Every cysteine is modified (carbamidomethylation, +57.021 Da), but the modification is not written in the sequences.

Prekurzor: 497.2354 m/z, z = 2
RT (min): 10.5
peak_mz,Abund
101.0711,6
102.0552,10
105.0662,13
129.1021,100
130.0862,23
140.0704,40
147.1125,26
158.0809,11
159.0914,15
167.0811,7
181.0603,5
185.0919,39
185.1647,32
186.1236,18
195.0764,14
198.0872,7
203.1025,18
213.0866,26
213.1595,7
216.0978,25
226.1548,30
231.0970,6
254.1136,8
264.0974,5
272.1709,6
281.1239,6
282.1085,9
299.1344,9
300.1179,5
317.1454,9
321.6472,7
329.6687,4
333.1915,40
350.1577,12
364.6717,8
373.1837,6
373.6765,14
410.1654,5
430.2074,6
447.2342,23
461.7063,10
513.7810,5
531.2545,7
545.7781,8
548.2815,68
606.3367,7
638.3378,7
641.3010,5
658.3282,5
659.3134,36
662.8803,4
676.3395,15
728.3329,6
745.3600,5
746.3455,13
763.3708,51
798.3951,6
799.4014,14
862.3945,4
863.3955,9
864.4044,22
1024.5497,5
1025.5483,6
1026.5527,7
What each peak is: 147.1125 [y1 +K], 333.1915 [y2 +W], 447.2342 [y3 +N], 548.2815 [y4 +T], 676.3395 [y5 +Q], 763.3708 [y6 +S], 231.0970 [b2 +ET], 129.1021 [y1-H2O], 130.0862 [y1-NH3], 430.2074 [y3-NH3], 531.2545 [y4-NH3], 658.3282 [y5-H2O], 659.3134 [y5-NH3], 329.6687 [y5-H2O++], 745.3600 [y6-H2O], 746.3455 [y6-NH3], 373.1837 [y6-H2O++], 373.6765 [y6-NH3++], 213.0866 [b2-H2O], 300.1179 [b3-H2O], 102.0552 [a1], 203.1025 [a2], 198.0872 [internal SQ-H2O], 216.0978 [internal SQ], 299.1344 [internal TSQ-H2O], 317.1454 [internal TSQ], 101.0711 [Imm-Q], 159.0914 [Imm-W]
Suggested sequence: ETSQTNWK
Estimated confidence: secure
Modified residues: none
Mass error: -0.1 ppm
Intensity explained: 59%
Bonds covered: 6 of 7
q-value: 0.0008
Source protein: Titin (TTN, Q8WZ42)
Protein's organism: Homo sapiens

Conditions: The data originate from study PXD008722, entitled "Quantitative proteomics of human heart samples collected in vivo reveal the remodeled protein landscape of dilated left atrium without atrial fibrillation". Sample origin: Homo sapiens. Recorded for this sample: material: right atrium biopsy; clinical group: mitral valve regurgitation; fraction: 9. The peptides result from digestion with trypsin. Instrument: Q Exactive; fragmentation: HCD.